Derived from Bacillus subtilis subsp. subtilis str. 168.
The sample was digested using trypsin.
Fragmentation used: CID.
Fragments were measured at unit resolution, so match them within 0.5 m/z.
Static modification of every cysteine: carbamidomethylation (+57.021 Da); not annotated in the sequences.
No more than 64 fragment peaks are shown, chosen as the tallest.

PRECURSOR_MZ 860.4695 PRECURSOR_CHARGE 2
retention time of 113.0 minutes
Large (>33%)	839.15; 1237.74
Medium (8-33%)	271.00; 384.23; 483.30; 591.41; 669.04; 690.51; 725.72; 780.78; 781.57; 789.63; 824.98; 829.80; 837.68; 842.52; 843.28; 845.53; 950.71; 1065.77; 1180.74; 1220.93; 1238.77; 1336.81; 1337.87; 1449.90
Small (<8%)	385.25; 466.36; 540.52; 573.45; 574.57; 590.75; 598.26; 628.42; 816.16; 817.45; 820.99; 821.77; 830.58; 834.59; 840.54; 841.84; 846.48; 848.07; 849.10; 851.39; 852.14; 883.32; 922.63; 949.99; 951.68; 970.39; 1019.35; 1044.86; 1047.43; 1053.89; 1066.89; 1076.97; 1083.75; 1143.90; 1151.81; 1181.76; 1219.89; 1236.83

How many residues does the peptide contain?
15 residues.

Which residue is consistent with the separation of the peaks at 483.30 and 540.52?
Here the gap is 57.22, a match for glycine (G) with its residue mass of 57.02.

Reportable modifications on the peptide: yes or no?
Yes, it bears carbamylation on the N-terminus.

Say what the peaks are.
[(591.41, "y5"), (690.51, "y6"), (837.68, "y7"), (950.71, "y8"), (1065.77, "y9"), (1180.74, "y10"), (1237.74, "y11"), (1336.81, "y12"), (669.04, "y12^2+"), (1449.90, "y13"), (725.72, "y13^2+"), (789.63, "y14^2+"), (384.23, "b3"), (483.30, "b4"), (540.52, "b5"), (573.45, "y5-18"), (466.36, "b4-17"), (385.25, "b3 iso1"), (951.68, "y8 iso1"), (1066.89, "y9 iso1"), (1181.76, "y10 iso1"), (1238.77, "y11 iso1"), (1337.87, "y12 iso1")]

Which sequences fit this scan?
- (+43.01)-VQLVGDDLFVTNTKK (85%)